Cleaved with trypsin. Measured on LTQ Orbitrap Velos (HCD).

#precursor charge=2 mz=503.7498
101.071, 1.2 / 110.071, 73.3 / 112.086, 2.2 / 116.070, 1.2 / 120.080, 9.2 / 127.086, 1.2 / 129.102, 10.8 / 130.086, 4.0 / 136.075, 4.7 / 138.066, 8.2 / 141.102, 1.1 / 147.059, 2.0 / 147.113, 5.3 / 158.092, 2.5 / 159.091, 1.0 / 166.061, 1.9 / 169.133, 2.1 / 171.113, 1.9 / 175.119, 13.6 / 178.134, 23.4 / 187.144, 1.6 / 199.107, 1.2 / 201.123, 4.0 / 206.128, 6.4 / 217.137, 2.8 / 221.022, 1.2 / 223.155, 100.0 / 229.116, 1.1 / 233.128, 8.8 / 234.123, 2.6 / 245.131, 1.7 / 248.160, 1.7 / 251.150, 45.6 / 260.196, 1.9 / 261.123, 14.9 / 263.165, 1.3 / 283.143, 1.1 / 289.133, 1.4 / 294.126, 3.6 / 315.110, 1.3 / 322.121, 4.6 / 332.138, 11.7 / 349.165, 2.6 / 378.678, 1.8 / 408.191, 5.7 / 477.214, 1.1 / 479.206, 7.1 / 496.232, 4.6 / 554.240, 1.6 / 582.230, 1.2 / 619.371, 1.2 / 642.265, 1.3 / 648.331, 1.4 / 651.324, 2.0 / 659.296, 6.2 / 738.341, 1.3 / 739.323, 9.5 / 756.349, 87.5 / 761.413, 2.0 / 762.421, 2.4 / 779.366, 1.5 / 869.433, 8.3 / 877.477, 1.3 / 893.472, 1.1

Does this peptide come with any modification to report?
Yes. What should be reported: propionamide on C6.

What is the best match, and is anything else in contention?
  HLPYFC(pam)R 0.90

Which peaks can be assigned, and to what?
y1 = 175.119, y2 = 349.165, y3 = 496.232, y4 = 659.296, y5 = 756.349, y5(2+) = 378.678, y6 = 869.433, b2 = 251.150, y1-17 = 158.092, y2-17 = 332.138, y3-17 = 479.206, y4-17 = 642.265, y5-17 = 739.323, a2 = 223.155, internal-PY-28 = 233.128, internal-PY = 261.123, internal-FC(pam)-28 = 294.126, internal-FC(pam) = 322.121, internal-PYF = 408.191, H immonium = 110.071, R-17 immonium = 112.086, F immonium = 120.080, Y immonium = 136.075

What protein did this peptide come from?
Riboflavin kinase (RFK, Q969G6), residues 3 to 9.

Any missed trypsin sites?
Zero.

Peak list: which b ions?
b2.